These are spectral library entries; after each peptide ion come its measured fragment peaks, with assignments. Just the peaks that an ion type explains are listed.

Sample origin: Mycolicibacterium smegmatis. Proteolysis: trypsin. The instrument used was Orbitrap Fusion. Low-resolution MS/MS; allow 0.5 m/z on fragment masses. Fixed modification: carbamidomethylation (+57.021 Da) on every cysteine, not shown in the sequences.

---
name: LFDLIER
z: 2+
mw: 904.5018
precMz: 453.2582
productMz: [120.2,157.1,175.2,233.1,243.2,261.1,287.2,376.1,400.3,417.2,530.4,531.3,645.4,646.3,792.4,793.5]
I: [31,6,48,46,8,7,13,20,10,14,66,8,100,18,36,16]
ann: ["Imm-F","y1-H2O","y1","a2","b2-H2O","b2","y2-NH3","b3","y3-NH3","y3","y4","y4 isotope","y5","y5 isotope","y6","y6 isotope"]
Est. probability: 99%